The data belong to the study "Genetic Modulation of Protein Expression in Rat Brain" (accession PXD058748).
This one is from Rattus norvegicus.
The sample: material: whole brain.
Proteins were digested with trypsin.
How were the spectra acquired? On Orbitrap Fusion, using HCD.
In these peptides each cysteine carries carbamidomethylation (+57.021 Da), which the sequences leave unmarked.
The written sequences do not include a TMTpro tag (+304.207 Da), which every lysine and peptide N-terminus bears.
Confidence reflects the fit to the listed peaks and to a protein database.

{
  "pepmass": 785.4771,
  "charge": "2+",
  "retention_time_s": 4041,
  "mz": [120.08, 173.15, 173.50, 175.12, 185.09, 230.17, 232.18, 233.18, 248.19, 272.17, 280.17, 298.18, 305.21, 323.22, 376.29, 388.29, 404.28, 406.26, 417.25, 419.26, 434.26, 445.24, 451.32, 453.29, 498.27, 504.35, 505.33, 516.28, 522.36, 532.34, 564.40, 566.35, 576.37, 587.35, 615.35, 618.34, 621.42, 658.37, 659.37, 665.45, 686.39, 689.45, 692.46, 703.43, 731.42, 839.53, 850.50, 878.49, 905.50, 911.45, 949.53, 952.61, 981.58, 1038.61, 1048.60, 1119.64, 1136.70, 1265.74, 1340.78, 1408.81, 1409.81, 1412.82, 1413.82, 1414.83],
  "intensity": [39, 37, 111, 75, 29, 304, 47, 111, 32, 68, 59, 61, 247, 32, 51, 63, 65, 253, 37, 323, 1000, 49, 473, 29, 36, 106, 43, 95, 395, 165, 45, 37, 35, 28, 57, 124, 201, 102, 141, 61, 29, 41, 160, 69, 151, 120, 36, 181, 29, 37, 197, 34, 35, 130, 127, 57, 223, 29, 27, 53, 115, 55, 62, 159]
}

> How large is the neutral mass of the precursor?
1568.940 Da. Working: subtract the proton mass 1.00728 from the m/z, then multiply by 2.

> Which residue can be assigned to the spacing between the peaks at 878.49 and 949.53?
For a gap of 71.04, the match is alanine (A), with residue mass 71.04.

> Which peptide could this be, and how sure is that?
EPSLFAVAK
Match probability: 0.99

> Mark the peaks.
434.26 b1, 451.32 y1, 522.36 y2, 406.26 a1, 305.21 tag ion, 1136.70 y8, 621.42 y3, 949.53 b6, 878.49 b5, 692.46 y4, 731.42 b4, 1048.60 b7, 618.34 b3, 839.53 y5, 504.35 y2-H2O, 516.28 internal PSLFA, 703.43 a4, 298.18 internal PSL, 280.17 internal PSL-H2O, 615.35 internal PSLFAV, 1119.64 b8, 445.24 internal PSLF, 505.33 y2-NH3, 120.08 immonium F, 850.50 a5, 952.61 y6, 185.09 internal PS

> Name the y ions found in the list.
y1, y2, y3, y4, y5, y6 and y8.

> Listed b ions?
b1, b3, b4, b5, b6, b7 and b8.